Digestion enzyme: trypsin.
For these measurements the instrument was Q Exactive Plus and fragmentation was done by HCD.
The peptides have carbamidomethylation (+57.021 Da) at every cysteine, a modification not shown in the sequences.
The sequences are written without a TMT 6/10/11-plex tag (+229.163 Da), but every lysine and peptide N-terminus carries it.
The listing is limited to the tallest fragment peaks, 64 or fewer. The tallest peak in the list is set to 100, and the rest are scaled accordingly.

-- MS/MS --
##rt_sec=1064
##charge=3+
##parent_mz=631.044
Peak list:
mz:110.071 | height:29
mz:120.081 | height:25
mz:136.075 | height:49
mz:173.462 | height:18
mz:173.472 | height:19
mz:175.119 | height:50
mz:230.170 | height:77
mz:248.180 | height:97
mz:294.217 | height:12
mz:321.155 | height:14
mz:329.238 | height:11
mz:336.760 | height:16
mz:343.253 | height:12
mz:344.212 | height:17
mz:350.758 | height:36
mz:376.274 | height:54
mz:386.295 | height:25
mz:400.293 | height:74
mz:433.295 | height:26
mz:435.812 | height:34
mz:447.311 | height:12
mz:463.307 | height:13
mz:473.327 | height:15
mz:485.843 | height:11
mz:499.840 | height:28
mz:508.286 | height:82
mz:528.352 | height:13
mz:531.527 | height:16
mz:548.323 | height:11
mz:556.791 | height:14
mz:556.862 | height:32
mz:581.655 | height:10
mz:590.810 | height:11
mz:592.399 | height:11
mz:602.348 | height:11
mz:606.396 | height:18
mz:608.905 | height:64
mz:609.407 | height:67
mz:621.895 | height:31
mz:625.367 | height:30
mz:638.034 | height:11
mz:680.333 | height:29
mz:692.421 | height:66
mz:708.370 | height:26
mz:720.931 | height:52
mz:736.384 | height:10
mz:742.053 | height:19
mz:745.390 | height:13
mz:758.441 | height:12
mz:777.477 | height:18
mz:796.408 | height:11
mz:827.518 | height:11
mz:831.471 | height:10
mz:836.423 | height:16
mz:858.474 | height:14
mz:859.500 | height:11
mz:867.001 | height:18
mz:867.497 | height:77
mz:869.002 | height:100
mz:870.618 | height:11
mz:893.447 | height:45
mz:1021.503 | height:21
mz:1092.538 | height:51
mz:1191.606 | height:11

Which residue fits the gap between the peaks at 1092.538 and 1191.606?
gap=99.068; residue=valine (V); residue mass=99.068

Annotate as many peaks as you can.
[(175.12, "y1"), (508.29, "y4"), (680.33, "y6"), (836.42, "y8"), (893.45, "y9"), (1021.50, "y10"), (1092.54, "y11"), (1191.61, "y12"), (294.22, "b1^2"), (350.76, "b2^2"), (400.29, "b3^2"), (870.62, "b4"), (435.81, "b4^2"), (499.84, "b5^2"), (528.35, "b6^2"), (556.86, "b7^2"), (606.40, "b8^2"), (692.42, "b10^2"), (720.93, "b11^2"), (777.48, "b12^2"), (321.16, "y2-NH3"), (625.37, "precursor-NH3^3"), (136.08, "Imm-Y"), (230.17, "cleaved tag")]

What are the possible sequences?
KLVAQGGVGN(+0.98)GLYR (confidence 99%)

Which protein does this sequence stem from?
Carrier protein (Ymc1)-like protein (CTHT_0016270, G0S278, Chaetomium thermophilum), residues 159 to 172.

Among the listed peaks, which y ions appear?
y1, y4, y6, y8, y9, y10, y11 and y12.

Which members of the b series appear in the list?
b1, b2, b3, b4, b5, b6, b7, b8, b10, b11 and b12.